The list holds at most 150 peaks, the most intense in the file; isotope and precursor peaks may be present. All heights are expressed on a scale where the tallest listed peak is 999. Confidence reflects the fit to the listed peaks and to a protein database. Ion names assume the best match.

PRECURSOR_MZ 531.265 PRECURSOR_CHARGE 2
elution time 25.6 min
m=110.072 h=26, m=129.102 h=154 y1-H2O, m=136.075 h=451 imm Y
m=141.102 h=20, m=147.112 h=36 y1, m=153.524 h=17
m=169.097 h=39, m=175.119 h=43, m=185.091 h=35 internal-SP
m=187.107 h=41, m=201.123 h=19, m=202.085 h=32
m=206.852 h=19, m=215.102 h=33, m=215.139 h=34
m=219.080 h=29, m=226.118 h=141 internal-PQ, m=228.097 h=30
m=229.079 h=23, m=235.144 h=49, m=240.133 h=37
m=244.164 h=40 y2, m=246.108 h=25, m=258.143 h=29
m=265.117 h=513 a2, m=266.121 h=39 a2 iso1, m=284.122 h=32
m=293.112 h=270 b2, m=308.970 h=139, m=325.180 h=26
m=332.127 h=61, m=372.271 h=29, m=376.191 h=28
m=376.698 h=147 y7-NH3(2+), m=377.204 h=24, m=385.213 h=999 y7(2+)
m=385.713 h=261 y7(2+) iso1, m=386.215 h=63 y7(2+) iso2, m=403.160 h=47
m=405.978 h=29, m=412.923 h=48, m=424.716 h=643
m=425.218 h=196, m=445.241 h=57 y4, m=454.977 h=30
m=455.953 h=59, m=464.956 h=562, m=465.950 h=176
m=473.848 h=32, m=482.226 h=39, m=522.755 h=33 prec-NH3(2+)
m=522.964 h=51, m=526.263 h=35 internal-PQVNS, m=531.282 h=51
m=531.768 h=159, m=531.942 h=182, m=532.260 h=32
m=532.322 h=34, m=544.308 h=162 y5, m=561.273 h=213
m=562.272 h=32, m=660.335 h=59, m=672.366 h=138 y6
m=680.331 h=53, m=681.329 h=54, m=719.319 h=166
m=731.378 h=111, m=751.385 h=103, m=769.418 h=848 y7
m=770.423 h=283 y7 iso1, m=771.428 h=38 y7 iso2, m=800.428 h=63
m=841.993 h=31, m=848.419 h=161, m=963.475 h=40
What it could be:
1. YEPQVNSPK | firm
Mods: none
Formula: C47H72N12O16
Explained intensity: 52%
From protein: Cullin-5 (CUL5, Q93034)
Position in protein: 650-658
Neutral mass: 1060.515 Da
Order not shown by the fragments: Y1-E2, N6-S7

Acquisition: Organism: Homo sapiens. The fragments were produced by HCD.